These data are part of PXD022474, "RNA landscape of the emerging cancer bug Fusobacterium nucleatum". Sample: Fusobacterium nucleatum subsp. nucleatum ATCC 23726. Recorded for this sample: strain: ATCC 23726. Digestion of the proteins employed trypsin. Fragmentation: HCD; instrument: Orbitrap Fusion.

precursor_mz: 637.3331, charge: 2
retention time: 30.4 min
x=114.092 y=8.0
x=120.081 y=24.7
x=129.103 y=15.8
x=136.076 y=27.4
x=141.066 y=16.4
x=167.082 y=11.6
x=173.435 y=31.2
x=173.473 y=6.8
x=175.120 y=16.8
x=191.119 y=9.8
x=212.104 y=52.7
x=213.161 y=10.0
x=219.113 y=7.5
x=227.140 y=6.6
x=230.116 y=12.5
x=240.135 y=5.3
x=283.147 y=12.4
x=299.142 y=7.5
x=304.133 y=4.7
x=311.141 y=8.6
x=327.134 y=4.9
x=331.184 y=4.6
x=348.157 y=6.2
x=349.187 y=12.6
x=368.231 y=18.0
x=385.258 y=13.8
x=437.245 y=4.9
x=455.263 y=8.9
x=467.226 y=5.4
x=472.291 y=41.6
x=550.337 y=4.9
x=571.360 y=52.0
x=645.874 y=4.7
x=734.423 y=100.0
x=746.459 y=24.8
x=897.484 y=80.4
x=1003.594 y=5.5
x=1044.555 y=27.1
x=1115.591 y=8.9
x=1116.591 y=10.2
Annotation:
ion	m/z
y(1) +R	175.120
y(3) +PI	385.258
y(4) +S	472.291
y(5) +V	571.360
y(6) +Y	734.423
y(7) +Y	897.484
y(8) +F	1044.555
y(9) +A	1115.591
b(3) +GTA	230.116
y(3)-NH3	368.231
y(4)-NH3	455.263
b(2)-H2O	141.066
b(3)-H2O	212.104
int(AF-CO)	191.119
int(AF)	219.113
int(FY-CO)	283.147
int(YY-CO)	299.142
int(FY)	311.141
int(YY)	327.134
imm(F)	120.081
imm(Y)	136.076
y(9) M+1	1116.591
Leading candidate: GTAFYYVSPIR (prob. 99%)
Modifications: none
Formula: C61H88N14O16
Theoretical neutral mass: 1272.6503 Da
Precursor error: +1.1 ppm
Share of listed intensity explained: 76%
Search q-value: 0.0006
From protein: Fusobacterium outer membrane protein family (HMPREF0397_1154, D5RD69)
Order not shown by the fragments: G1-T2, P9-I10